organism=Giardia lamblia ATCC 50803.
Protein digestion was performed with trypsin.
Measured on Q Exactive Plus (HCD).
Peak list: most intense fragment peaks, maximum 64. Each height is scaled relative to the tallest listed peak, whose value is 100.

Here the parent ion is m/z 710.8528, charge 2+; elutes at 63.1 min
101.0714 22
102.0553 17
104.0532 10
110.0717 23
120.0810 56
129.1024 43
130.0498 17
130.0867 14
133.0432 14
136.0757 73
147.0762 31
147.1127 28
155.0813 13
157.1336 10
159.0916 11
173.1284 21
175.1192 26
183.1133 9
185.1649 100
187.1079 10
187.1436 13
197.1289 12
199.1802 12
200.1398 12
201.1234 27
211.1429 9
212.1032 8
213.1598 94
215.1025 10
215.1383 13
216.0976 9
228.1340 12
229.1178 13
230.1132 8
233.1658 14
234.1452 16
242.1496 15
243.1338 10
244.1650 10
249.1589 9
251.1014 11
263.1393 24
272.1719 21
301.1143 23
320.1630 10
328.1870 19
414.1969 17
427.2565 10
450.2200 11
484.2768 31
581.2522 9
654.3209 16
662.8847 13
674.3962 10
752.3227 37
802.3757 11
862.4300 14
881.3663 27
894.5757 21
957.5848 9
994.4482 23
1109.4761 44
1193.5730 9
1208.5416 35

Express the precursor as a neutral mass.
The neutral mass is 1419.691 Da, from (m/z − 1.00728) × 2.

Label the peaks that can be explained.
147.1127 -> y1 +K; 234.1452 -> y2 +S; 450.2200 -> y4 +TD; 581.2522 -> y5 +M; 752.3227 -> y7 +GN; 881.3663 -> y8 +E; 994.4482 -> y9 +L; 1109.4761 -> y10 +D; 1208.5416 -> y11 +V; 213.1598 -> b2 +VL; 427.2565 -> b4 +VD; 129.1024 -> y1-H2O; 130.0867 -> y1-NH3; 185.1649 -> a2; 301.1143 -> internal EGN; 328.1870 -> internal LVD; 414.1969 -> internal LEGN; 102.0553 -> imm(E); 104.0532 -> imm(M)

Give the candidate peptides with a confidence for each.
{"VLVDLEGNMTDSK": "firm, 99%"}

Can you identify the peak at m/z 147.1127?
The identity of the m/z 147.1127 peak is y1: the last residue (K), charge 1+.

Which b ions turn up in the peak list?
b2 and b4.